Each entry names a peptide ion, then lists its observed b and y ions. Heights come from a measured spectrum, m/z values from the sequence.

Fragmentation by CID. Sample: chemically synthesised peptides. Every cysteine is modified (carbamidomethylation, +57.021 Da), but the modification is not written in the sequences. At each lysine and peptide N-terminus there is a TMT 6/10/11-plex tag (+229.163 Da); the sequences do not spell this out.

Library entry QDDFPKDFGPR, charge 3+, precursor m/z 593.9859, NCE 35
-----
	358.229(2) (b1)
	473.256(9) (b2)
	474.777(2) (y6++)
	476.262(55) (y4)
	523.303(3) (y7++)
	596.837(2) (y8++)
	652.848(100) (b7++)
	654.351(18) (y9++)
	711.864(2) (y10++)
	726.382(4) (b8++)
	735.351(2) (b4)
	754.893(5) (b9++)
	803.419(3) (b10++)
	832.404(2) (b5)
-----

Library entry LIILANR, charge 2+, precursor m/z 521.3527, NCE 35
-----
	175.119(18) (y1)
	237.145(1) (y4++)
	289.162(3) (y2)
	343.254(66) (b1)
	360.199(8) (y3)
	456.338(52) (b2)
	473.283(20) (y4)
	569.422(66) (b3)
	586.367(50) (y5)
	682.506(83) (b4)
	699.451(100) (y6)
	753.544(60) (b5)
	867.586(40) (b6)
-----

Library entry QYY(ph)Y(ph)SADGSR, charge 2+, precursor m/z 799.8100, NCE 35
-----
	262.151(4) (y2)
	319.172(67) (y3)
	358.229(20) (b1)
	418.153(4) (y7++)
	434.199(11) (y4)
	505.237(6) (y5)
	521.292(12) (b2)
	539.668(3) (y8++)
	592.269(6) (y6)
	621.199(3) (y9++)
	764.322(30) (b3)
	835.298(4) (y7)
	1007.351(9) (b4)
	1078.328(8) (y8)
	1094.383(7) (b5)
	1165.421(9) (b6)
	1241.391(18) (y9)
	1280.448(100) (b7)
	1337.469(6) (b8)
	1424.501(6) (b9)
-----

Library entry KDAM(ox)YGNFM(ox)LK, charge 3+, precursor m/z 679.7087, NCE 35
-----
	351.731(100) (b2++)
	376.276(25) (y1)
	460.767(25) (b4++)
	489.360(25) (y2)
	627.831(25) (b7++)
	701.365(25) (b8++)
	702.455(25) (b2)
-----